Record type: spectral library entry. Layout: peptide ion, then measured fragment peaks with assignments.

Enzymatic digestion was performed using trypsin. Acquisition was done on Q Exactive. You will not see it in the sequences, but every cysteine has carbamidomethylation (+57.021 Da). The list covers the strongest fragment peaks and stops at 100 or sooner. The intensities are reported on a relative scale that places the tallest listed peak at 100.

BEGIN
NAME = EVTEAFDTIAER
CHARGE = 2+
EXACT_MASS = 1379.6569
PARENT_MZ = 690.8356
        Mass  abundance %          Ion
======================================
     101.071            1
     102.055           10           a1
     110.072            9
     120.081           10        imm F
     129.102            8
     130.087            3
     136.062            4
     136.076            7
     138.091            1
     147.113            6
     151.343            1
     152.057            4
     155.081            1
     156.102            2
     158.092            2       y1-NH3
     172.072            2
     173.092            1    int EA-CO
     173.129            2
     175.119           16           y1
     183.113           14
     185.092            2
     187.145            2    int TI-CO
     195.088            3
     199.181            1
     201.087            4       int EA
     201.123           43           a2
     203.103           10    int TE-CO
     211.108            8       b2-H2O
     213.087            7   int TE-H2O
     215.140            1       int TI
     229.118           13           b2
     231.098           24       int TE
     241.082            2
     263.101            1       int FD
     269.092            1
     274.119            1
     284.160            1
     294.145            8
     302.134           13      int TEA
     304.161            2           y2
     312.155           18       b3-H2O
     330.165            6           b3
     357.761            1
     358.173            3       y3-NH3
     364.151            1      int FDT
     367.197            2
     375.199            8           y3
     381.229            1
     383.192            1
     391.602            2
     391.649            4
     395.195            1
     423.187            9
     428.252            1
     441.197            8       b4-H2O
     476.216            1
     488.282           10           y4
     494.222            2
     512.238            4       b5-H2O
     555.255            1
     571.323            2       y5-H2O
     589.331           58           y5
     602.304            1
     647.276            2
     651.311            1
     686.347            5       y6-H2O
     696.311            2
     704.358           49           y6
     739.266            6
     794.447            2
     833.411            3       y7-H2O
     834.402            2       y7-NH3
     844.384            2
     851.427           90           y7
     904.454            6       y8-H2O
     922.465          100           y8
     973.424            5
    1023.546            2
    1033.494            8       y9-H2O
    1037.974            2
    1051.505           37           y9
    1134.550            2      y10-H2O
    1152.553           73          y10
    1242.628            2
END
Confidence: 0.99